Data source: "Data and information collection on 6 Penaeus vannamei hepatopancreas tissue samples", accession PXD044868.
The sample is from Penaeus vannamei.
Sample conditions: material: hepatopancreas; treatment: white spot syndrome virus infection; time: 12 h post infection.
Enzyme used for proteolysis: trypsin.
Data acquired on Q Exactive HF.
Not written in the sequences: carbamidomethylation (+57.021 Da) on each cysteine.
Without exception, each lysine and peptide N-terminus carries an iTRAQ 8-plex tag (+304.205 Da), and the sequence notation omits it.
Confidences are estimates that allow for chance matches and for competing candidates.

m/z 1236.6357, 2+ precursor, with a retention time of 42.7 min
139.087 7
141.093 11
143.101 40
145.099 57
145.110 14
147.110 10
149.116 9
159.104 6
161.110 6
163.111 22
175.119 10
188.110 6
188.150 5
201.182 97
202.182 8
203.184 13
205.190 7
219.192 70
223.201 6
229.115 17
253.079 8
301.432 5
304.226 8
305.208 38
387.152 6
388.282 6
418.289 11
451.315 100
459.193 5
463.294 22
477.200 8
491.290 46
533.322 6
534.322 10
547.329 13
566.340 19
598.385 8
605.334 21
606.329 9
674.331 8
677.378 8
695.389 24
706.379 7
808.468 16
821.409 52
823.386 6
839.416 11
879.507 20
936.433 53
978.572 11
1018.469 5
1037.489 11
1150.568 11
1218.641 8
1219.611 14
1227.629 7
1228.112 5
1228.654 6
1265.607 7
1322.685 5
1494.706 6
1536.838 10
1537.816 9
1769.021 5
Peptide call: WNTDN[Deamidated]TLNTEVAIEDK [99%]
Chemical formula: C93[13C]14H170N26[15N]2O38
Share of listed intensity explained: 41%
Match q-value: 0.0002
Residues the ladder does not order: N8-E10
Explained peaks: {"451.315": "y1", "936.433": "b5", "821.409": "b4", "491.290": "b1", "695.389": "y3", "463.294": "a1", "605.334": "b2", "879.507": "y5", "566.340": "y2", "808.468": "y4", "1150.568": "b7", "1037.489": "b6", "978.572": "y6", "1536.838": "y11", "677.378": "y3-H2O", "706.379": "b3", "1227.629": "p-H2O 2+", "1494.706": "b10", "1322.685": "y9", "1228.112": "p-NH3 2+"}